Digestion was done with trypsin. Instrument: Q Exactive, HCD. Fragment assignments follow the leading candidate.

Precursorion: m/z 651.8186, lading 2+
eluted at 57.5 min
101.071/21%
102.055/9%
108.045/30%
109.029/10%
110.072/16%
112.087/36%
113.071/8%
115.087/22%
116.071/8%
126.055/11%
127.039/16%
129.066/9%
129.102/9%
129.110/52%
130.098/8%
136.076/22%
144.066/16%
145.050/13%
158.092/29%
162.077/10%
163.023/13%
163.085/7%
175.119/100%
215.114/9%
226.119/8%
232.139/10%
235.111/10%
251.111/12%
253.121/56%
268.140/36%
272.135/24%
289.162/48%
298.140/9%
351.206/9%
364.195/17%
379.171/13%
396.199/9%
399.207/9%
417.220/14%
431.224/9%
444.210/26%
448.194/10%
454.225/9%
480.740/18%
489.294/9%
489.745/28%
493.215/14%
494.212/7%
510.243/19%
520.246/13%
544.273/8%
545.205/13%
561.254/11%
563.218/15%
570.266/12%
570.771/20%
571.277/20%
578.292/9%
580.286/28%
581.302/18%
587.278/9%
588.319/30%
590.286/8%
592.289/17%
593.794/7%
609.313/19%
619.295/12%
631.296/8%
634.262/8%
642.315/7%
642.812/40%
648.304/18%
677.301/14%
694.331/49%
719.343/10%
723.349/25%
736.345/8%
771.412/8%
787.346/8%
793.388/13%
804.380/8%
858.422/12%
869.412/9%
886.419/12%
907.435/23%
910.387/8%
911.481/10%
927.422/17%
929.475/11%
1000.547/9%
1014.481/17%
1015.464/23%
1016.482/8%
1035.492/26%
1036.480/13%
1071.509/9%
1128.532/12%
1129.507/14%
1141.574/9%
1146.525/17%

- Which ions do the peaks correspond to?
  175.119 = y1+, 232.139 = y2+, 289.162 = y3+, 417.220 = y4+, 580.286 = y5+, 694.331 = y6+, 793.388 = y7+, 907.435 = y8+, 454.225 = y8++, 1035.492 = y9+, 268.140 = b2+, 396.199 = b3+, 510.243 = b4+, 609.313 = b5+, 723.349 = b6+, 886.419 = b7+, 1014.481 = b8+, 1071.509 = b9+, 1128.532 = b10+, 158.092 = y1-NH3+, 215.114 = y2-NH3+, 272.135 = y3-NH3+, 399.207 = y4-H2O+, 677.301 = y6-NH3+, 251.111 = b2-NH3+, 379.171 = b3-NH3+, 493.215 = b4-NH3+, 592.289 = b5-NH3+, 858.422 = a7+, 642.812 = parent-H2O++, 101.071 = imm. Q, 112.087 = imm. R-NH3, 136.076 = imm. Y

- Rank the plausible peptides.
  (-17.03)-QRQNVNYQGGR
Confidence: 0.99
Not ruled out: n/a

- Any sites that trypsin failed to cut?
  missed=1; after R2.

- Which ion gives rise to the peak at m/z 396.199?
  Identity of m/z 396.199: b3+ - the first 3 residues (QRQ), charge 1+.

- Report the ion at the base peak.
  m/z 175.119, ion y1+, the last residue (R), charge 1+.